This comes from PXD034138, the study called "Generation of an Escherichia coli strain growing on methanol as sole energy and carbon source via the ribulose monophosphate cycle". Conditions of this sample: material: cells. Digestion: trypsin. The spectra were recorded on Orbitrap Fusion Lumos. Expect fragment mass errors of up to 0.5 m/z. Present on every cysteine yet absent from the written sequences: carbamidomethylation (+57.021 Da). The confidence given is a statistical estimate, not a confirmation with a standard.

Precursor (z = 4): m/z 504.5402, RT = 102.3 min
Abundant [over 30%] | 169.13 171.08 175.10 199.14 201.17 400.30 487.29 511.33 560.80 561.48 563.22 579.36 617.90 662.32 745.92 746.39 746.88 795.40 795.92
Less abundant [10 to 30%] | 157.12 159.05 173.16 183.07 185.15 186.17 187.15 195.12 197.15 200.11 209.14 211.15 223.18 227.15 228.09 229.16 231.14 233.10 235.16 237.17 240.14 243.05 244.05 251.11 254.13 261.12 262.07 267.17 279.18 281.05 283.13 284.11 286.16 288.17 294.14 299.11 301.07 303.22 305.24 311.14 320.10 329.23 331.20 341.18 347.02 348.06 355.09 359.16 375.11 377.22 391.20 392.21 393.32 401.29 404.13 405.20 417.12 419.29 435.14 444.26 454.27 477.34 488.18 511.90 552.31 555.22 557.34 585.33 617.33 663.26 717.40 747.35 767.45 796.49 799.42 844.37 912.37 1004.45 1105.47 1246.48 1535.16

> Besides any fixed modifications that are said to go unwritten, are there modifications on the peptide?
No, none to report.

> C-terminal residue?
Arginine [R].

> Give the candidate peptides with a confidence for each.
1) GLGTPVGSLLVGNRDYIKR 0.99

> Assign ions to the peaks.
157.12 y1-H2O | 171.08 b2 | 175.10 y1 | 286.16 y2-NH3 | 303.22 y2 | 311.14 b4-H2O | 329.23 b4 | 511.33 y8(2+) | 560.80 y9(2+) | 563.22 y15(3+) | 579.36 y4 | 617.33 y10(2+) | 717.40 y12(2+) | 746.39 y13(2+) | 795.40 y14(2+) | 844.37 y15(2+)

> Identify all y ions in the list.
y1, y2, y4, y8, y9, y10, y12, y13, y14 and y15.

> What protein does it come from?
Low specificity L-threonine aldolase (ltaE, P58319), residues 198 to 216.

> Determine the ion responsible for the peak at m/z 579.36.
The m/z 579.36 peak is y4, meaning the last 4 residues (YIKR), charge 1+.

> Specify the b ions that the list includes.
b2 and b4.